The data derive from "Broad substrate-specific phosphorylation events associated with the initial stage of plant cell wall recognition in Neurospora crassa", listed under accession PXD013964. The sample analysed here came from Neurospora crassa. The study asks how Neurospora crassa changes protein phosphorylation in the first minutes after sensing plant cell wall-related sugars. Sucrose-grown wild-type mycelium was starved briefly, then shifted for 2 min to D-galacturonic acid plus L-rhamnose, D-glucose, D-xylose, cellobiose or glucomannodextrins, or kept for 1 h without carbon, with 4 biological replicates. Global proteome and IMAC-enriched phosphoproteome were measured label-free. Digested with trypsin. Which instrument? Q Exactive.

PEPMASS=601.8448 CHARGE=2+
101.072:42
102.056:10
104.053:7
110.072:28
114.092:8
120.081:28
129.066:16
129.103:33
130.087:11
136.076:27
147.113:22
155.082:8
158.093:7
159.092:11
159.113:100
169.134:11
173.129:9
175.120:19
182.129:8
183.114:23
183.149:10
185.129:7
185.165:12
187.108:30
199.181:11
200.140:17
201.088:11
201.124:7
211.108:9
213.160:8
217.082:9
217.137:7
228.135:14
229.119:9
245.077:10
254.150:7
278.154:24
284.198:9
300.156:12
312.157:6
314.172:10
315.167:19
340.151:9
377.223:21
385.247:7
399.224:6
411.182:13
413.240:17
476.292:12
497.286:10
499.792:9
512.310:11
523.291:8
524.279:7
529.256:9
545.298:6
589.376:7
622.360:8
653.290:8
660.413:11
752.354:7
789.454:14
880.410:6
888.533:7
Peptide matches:
* SVQVEALVVMK [99%]
PTMs: none | Chemical formula: C53H95N13O16S | Theoretical neutral mass: 1201.6740 Da | Error: +0.8 ppm | Share of listed intensity explained: 48% | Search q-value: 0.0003
Labelled peaks: imm(Q) = 101.07 | imm(E) = 102.06 | imm(M) = 104.05 | y1-H2O = 129.10 | y1-NH3 = 130.09 | y1 = 147.11 | a2 = 159.11 | b2 = 187.11 | y2 = 278.15 | int(ALV) = 284.20 | int(VEA) = 300.16 | int(EAL) = 314.17 | b3 = 315.17 | y3 = 377.22 | int(VEAL) = 413.24 | y4 = 476.29 | y9-H2O++ = 499.79 | y5 = 589.38 | y6 = 660.41 | y7 = 789.45 | y8 = 888.53